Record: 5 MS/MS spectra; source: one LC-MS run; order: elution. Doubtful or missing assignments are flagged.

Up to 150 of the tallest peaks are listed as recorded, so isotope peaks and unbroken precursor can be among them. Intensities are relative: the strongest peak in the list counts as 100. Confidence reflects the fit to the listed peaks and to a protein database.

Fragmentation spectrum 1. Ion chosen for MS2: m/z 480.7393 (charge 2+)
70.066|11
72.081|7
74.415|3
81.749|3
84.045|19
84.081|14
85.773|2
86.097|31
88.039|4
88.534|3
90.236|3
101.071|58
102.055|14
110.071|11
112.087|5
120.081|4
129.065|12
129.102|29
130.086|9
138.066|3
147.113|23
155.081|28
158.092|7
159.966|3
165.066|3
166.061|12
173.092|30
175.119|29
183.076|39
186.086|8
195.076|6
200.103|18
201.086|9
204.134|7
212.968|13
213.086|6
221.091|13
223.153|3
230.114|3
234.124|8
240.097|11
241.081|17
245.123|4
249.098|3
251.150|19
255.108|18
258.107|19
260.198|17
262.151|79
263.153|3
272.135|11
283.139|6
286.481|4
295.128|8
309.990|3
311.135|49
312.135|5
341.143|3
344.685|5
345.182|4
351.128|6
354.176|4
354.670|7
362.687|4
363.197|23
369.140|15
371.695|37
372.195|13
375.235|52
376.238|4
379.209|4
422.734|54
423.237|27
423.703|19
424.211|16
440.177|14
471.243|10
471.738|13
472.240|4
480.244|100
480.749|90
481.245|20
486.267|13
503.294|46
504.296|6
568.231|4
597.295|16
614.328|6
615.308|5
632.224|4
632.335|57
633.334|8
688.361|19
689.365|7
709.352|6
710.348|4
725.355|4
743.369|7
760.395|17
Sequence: EAQEQLSR
P(correct): 0.99
Peak labels: 84.05 -> imm(E-H2O), 86.10 -> imm(L/I), 101.07 -> imm(Q), 102.06 -> a1, 112.09 -> imm(R-NH3), 158.09 -> y1-NH3, 173.09 -> a2, 175.12 -> y1, 183.08 -> b2-H2O, 200.10 -> internal AQ, 201.09 -> b2, 230.11 -> internal QE-CO, 240.10 -> internal QE-H2O, 245.12 -> y2-NH3, 258.11 -> internal QE, 262.15 -> y2, 263.15 -> y2 M+1, 311.14 -> b3-H2O, 312.14 -> b3-H2O M+1, 371.70 -> y6-H2O 2+, 372.20 -> y6-H2O 2+ M+1, 375.24 -> y3, 376.24 -> y3 M+1, 440.18 -> b4-H2O, 471.74 -> parent-H2O 2+, 472.24 -> parent-H2O 2+ M+1, 486.27 -> y4-NH3, 503.29 -> y4, 504.30 -> y4 M+1, 568.23 -> b5-H2O, 614.33 -> y5-H2O, 615.31 -> y5-NH3, 632.34 -> y5, 633.33 -> y5 M+1, 743.37 -> y6-NH3, 760.40 -> y6

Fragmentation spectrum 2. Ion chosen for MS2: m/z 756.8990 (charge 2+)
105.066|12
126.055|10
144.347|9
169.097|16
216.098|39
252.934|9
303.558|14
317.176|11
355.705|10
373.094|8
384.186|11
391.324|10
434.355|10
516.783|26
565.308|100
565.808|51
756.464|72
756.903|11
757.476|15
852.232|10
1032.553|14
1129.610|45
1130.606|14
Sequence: SQPAPPPLTHASGPR
P(correct): 0.60
Peak labels: 169.10 -> internal PA, 216.10 -> b2, 384.19 -> b4, 516.78 -> y10 2+, 565.31 -> y11 2+, 565.81 -> y11 2+ M+1, 756.90 -> parent 2+, 1032.55 -> y10, 1129.61 -> y11, 1130.61 -> y11 M+1

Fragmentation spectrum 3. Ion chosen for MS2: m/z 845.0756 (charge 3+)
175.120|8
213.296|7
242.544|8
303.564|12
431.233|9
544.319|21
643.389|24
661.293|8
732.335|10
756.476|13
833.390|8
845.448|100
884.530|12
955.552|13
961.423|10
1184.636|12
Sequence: EREM(ox)VATQQEMNDAQLVLQQR
P(correct): 0.99
Peak labels: 175.12 -> y1, 431.23 -> y3, 544.32 -> y4, 643.39 -> y5, 661.29 -> b5, 732.34 -> b6, 756.48 -> y6, 833.39 -> b7, 884.53 -> y7, 955.55 -> y8, 961.42 -> b8, 1184.64 -> y10

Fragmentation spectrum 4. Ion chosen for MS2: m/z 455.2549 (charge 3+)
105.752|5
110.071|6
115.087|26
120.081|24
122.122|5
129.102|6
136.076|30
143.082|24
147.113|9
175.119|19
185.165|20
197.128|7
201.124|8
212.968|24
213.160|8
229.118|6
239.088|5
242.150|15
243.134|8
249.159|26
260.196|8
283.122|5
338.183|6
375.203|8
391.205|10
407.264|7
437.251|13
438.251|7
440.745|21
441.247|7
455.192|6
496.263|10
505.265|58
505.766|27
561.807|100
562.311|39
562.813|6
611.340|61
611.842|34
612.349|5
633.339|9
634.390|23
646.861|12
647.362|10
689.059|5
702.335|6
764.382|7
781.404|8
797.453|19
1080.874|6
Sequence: AAVLEVMTAFRR
P(correct): 0.99
Peak labels: 115.09 -> a2, 120.08 -> imm(F), 143.08 -> b2, 175.12 -> y1, 185.17 -> internal VL-CO, 201.12 -> internal EV-CO, 213.16 -> internal VL, 229.12 -> internal EV, 242.15 -> b3, 243.13 -> internal LE, 391.21 -> y6 2+, 440.75 -> y7 2+, 441.25 -> y7 2+ M+1, 496.26 -> y8-H2O 2+, 505.27 -> y8 2+, 505.77 -> y8 2+ M+1, 561.81 -> y9 2+, 562.31 -> y9 2+ M+1, 562.81 -> y9 2+ M+2, 611.34 -> y10 2+, 611.84 -> y10 2+ M+1, 612.35 -> y10 2+ M+2, 633.34 -> y5-NH3, 646.86 -> y11 2+, 647.36 -> y11 2+ M+1, 764.38 -> y6-NH3, 781.40 -> y6

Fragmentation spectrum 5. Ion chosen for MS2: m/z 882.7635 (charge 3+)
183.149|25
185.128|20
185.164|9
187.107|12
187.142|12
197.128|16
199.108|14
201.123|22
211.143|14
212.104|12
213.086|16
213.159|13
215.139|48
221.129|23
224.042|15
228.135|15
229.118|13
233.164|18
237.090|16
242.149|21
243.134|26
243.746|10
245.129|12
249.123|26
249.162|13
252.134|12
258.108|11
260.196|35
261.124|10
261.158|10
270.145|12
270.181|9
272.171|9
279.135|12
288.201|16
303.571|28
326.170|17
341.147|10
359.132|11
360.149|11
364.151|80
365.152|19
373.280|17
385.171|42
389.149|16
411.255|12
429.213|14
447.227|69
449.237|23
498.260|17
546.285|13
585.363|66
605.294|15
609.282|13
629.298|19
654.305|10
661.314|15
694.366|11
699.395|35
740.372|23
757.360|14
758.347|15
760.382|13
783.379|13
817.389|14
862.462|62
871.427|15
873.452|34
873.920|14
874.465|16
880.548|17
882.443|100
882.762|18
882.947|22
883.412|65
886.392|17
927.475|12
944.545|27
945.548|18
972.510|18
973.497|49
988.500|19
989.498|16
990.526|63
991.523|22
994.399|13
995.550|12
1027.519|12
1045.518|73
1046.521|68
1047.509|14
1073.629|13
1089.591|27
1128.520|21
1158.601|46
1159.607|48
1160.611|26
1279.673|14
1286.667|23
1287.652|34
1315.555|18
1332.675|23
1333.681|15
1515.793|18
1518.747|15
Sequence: ELPTADLMQEWGDAVQYNPDIIK
P(correct): 0.99
Peak labels: 187.14 -> y3 2+, 215.14 -> a2, 243.13 -> b2, 252.13 -> internal PTA-H2O, 260.20 -> y2, 270.15 -> internal PTA, 326.17 -> internal PDI, 359.13 -> internal WGD, 373.28 -> y3, 385.17 -> internal PTAD, 389.15 -> internal MQE, 585.36 -> y5, 609.28 -> b6-H2O, 629.30 -> internal PTADLM, 699.40 -> y6, 740.37 -> b7, 862.46 -> y7, 871.43 -> b8, 882.76 -> parent 3+, 972.51 -> y8-H2O, 973.50 -> y8-NH3, 990.53 -> y8, 991.52 -> y8 M+1, 1089.59 -> y9, 1128.52 -> b10, 1332.68 -> y12, 1333.68 -> y12 M+1, 1518.75 -> y13

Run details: The sample was sourced from Bos taurus. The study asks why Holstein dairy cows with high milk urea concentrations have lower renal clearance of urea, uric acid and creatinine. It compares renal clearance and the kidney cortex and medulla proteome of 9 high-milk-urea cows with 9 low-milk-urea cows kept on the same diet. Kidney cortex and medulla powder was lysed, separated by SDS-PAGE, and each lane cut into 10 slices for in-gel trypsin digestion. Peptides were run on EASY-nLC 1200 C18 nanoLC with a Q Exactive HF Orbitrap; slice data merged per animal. Experimental condition: strain: German Holstein; material: kidney cortex and medulla; medium: total mixed ration, 15% crude protein. Digestion of the proteins employed trypsin. Acquired on Q Exactive HF.